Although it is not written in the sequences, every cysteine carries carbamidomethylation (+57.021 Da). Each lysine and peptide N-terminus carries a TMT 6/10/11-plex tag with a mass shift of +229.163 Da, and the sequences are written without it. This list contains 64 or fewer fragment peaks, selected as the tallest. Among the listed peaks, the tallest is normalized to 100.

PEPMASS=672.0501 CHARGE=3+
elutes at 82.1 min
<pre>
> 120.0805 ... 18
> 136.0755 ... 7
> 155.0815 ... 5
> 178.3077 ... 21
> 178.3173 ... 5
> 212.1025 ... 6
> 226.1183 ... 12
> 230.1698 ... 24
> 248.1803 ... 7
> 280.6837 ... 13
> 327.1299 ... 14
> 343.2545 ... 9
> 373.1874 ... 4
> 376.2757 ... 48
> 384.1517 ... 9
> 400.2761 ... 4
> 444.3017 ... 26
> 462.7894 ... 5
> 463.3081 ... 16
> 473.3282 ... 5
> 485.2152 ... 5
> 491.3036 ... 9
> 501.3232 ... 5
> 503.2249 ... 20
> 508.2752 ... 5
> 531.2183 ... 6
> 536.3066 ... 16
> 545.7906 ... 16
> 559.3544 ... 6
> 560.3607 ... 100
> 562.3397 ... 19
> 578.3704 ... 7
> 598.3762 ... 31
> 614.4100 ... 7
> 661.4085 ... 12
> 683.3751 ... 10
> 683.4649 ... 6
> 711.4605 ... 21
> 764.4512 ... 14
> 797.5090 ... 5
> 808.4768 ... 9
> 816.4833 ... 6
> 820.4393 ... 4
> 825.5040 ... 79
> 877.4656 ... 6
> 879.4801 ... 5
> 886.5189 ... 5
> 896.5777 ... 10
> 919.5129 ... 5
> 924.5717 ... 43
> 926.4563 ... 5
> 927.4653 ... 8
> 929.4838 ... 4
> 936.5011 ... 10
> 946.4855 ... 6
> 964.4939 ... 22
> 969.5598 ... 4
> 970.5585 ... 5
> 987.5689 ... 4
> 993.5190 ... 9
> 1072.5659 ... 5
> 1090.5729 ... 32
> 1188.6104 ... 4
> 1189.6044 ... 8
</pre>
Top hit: LTPGINVPGGDGFPSK
Confidence: near certain, 99%
Other possibilities: -
PTMs: only the fixed ones | Molecular formula: C86[13C]8H150N20[15N]2O26 | Calculated mass: 2013.1301 Da | Precursor error: -0.8 ppm | Intensity explained: 67% | Bonds covered: 13 of 15 | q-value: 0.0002 | Observed mass: 2013.128 Da | Residues whose order the peaks leave open: P3-G4, G12-F13
Annotated peaks: F immonium (120.0805), internal-PG (155.0815), internal-PGG (212.1025), intact tag (230.1698), y3++ (280.6837), internal-PGGD (327.1299), b1 (343.2545), y1 (376.2757), internal-PGGDG (384.1517), b2 (444.3017), y2 (463.3081), internal-PGGDGF (531.2183), y9++ (545.7906), y3 (560.3607), b4 (598.3762), a5 (683.4649), b5 (711.4605), y5 (764.4512), a6 (797.5090), b6-NH3 (808.4768), b6 (825.5040), y6 (879.4801), a7 (896.5777), b7 (924.5717), y7 (936.5011), y8 (993.5190), y9-H2O (1072.5659), y9 (1090.5729)

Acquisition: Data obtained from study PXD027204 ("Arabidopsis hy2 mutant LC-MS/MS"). Sample source (organism): Arabidopsis thaliana. Proteolytic enzyme: trypsin. Acquired on Orbitrap Fusion Lumos with HCD.